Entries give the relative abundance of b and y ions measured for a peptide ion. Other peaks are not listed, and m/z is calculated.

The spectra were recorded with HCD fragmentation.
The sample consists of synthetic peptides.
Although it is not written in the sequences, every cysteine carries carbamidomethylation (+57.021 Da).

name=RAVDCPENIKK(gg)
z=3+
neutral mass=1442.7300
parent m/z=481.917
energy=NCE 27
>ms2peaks
221.624:2 b4++
261.156:7 y1+
301.639:11 b5++
327.214:7 b3+
350.166:5 b6++
389.251:11 y2+
414.687:6 b7++
421.740:22 y6++
442.241:54 b4+
471.709:3 b8++
501.755:3 y7++
502.335:10 y3+
528.251:2 b9++
602.271:100 b5+
616.378:29 y4+
745.420:9 y5+
828.367:8 b7+
842.473:15 y6+
942.410:7 b8+
1055.494:6 b9+
$$$$

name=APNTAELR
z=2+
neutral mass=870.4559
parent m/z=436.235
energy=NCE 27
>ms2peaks
169.097:10 b2+
175.119:3 y1+
283.140:2 b3+
288.203:12 y2+
384.188:3 b4+
400.717:100 y7++
417.246:7 y3+
488.283:16 y4+
589.330:22 y5+
703.373:43 y6+
800.426:4 y7+
$$$$

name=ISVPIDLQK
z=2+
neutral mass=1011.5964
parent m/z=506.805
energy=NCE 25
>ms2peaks
201.123:15 b2+
300.192:3 b3+
357.213:25 y6++
388.255:2 y3+
406.747:18 y7++
503.282:2 y4+
616.366:3 y5+
713.419:100 y6+
812.488:13 y7+
899.520:14 y8+
$$$$

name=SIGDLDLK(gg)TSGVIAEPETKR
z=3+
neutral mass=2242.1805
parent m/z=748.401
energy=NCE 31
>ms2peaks
175.119:10 y1+
201.123:32 b2+
258.145:7 b3+
315.682:15 y5++
373.172:15 b4+
404.262:6 y3+
415.722:7 y7++
472.264:13 y8++
486.256:5 b5+
533.304:3 y4+
593.825:3 y11++
601.283:6 b6+
630.357:94 y5+
644.349:13 y12++
650.841:4 b12++
707.383:3 b13++
714.367:6 b7+
759.400:35 y6+
765.418:22 y13++
821.960:25 y14++
830.437:82 y7+
879.473:35 y15++
936.015:17 y16++
943.521:45 y8+
956.505:6 b8+
993.529:12 y17++
1022.039:100 y18++
1042.589:7 y9+
1099.611:16 y10+
1186.643:16 y11+
1201.606:4 b11+
1287.690:18 y12+
1300.674:9 b12+
$$$$

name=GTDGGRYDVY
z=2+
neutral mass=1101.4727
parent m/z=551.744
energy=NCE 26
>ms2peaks
159.076:22 b2+
182.081:90 y1+
274.103:3 b3+
281.150:11 y2+
331.125:2 b4+
411.672:6 b8++
461.207:13 b9++
472.709:3 y8++
523.233:3 y9++
544.247:5 b6+
707.311:4 b7+
715.341:1 y5+
772.362:8 y6+
822.338:49 b8+
829.384:30 y7+
921.406:100 b9+
944.411:65 y8+
$$$$

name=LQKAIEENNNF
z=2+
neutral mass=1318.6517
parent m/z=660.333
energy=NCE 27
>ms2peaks
166.086:25 y1+
242.150:95 b2+
280.129:40 y2+
370.245:22 b3+
394.172:13 y3+
441.282:64 b4+
463.751:7 b8++
508.215:13 y4+
520.772:27 b9++
554.366:100 b5+
577.794:42 b10++
603.791:5 y10++
637.258:14 y5+
683.409:54 b6+
766.300:27 y6+
812.451:40 b7+
879.384:9 y7+
926.494:30 b8+
950.421:10 y8+
1040.537:51 b9+
1078.516:56 y9+
1154.580:16 b10+
$$$$